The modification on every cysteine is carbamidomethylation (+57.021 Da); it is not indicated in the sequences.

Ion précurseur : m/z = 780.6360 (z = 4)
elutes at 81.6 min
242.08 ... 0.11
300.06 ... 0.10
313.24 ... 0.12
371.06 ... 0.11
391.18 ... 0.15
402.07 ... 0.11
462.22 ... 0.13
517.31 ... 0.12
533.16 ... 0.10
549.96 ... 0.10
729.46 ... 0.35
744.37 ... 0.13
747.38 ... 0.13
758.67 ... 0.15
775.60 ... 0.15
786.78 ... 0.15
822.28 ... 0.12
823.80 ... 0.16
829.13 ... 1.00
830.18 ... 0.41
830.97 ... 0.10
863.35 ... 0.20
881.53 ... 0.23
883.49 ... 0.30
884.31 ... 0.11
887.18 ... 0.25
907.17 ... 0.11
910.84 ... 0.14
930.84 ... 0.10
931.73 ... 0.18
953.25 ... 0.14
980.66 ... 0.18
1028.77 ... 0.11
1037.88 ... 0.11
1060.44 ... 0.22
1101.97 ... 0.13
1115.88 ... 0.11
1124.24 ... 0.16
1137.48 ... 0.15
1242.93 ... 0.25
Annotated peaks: 391.18: y3; 462.22: y4; 747.38: y7; 953.25: y17++; 1060.44: y19++; 1124.24: y20++; 863.35: y23+++; 533.16: b5; 729.46: y7-H2O; 910.84: y25+++ or b25+++
Possible identities:
1. DDCAAVLQQTLDEEKATDQKLTALAESR (prob. 0.90)
Theoretical neutral mass: 3118.5088 Da; Explained intensity: 24%; Bonds covered: 7 of 27; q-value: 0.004; From protein: Ferritin-like domain-containing protein (BK022_08380, A0A1S1P6T4); Species: Methylorubrum extorquens; Stretches of unproven order: D1-A5, V6-Q8, T10-L11, D12-L21, T22-L24, E26-R28

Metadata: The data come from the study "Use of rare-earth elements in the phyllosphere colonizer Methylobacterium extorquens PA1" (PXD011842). Sample origin: Methylorubrum extorquens PA1. Experimental condition: strain: PA1; material: bacterial cells; setting: in planta (Arabidopsis thaliana phyllosphere). Protein digestion was performed with trypsin. MS/MS on Orbitrap Fusion, fragmentation by HCD. MS2 resolution: low (0.5 m/z tolerance).